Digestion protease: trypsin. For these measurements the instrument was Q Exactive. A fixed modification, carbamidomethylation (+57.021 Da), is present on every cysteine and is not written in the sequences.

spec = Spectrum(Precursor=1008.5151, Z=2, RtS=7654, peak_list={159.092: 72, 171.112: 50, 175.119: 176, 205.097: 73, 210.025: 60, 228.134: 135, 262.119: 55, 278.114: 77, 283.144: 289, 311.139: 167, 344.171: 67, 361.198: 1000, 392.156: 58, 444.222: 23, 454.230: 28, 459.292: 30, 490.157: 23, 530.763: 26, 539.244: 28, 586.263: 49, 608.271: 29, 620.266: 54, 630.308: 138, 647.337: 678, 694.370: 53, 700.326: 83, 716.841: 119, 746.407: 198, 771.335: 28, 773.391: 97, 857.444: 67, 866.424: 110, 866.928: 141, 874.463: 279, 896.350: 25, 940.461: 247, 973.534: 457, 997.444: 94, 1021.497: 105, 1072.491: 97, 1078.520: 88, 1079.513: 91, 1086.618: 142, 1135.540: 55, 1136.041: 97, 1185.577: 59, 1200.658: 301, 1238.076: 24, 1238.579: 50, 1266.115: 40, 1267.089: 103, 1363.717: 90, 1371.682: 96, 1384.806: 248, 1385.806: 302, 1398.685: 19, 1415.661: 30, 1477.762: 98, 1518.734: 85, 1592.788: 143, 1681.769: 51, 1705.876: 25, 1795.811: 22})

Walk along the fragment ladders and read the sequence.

The uncharged mass of the precursor at m/z 1008.5151 (2+) is 2015.016 Da.

We read the y series from the C-terminus, starting from water plus a proton (19.018):
y1 175.119: +156.101 = R
y? 647.337: +472.218 = a gap, not read here
y? 746.407: +99.070 = V
y? 874.463: +128.056 = Q
y? 973.534: +99.071 = V
y? 1086.618: +113.084 = L/I
y? 1200.658: +114.040 = N
y? 1363.717: +163.059 = Y
y? 1477.762: +114.045 = N
y? 1592.788: +115.026 = D
y? 1705.876: +113.088 = L/I
Step from the last y ion to MH+: 310.15 = a gap (could be F + Y, in either order)

b ions in order from the N-terminus, measured from a proton (1.007):
b2 311.139: +310.132 = a gap (could be F + Y, in either order)
b4 539.244: +228.105 = a gap (could be D + L/I, or E + V, or M + P, or N + N, in either order)

From these steps alone: {310.132}LDNYNLVQV{472.218}R. L = Leu or Ile.

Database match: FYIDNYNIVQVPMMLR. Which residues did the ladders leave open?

310.132 Da is FY, whose residues add up to 310.132.
472.218 Da is PMML, whose residues add up to 472.218.
Total: 2015.001 Da calculated, 2015.016 Da from the precursor.

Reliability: 0.90
Peaks accounted for: y1 (175.119), int NI (228.134), int NY (278.114), a2 (283.144), b2 (311.139), int NYN (392.156), b4 (539.244), y5-NH3 (630.308), y5 (647.337), y6 (746.407), y7-NH3 (857.444), y7 (874.463), y8 (973.534), y9 (1086.618), y10 (1200.658), y11 (1363.717), y12 (1477.762), y13 (1592.788), y14 (1705.876)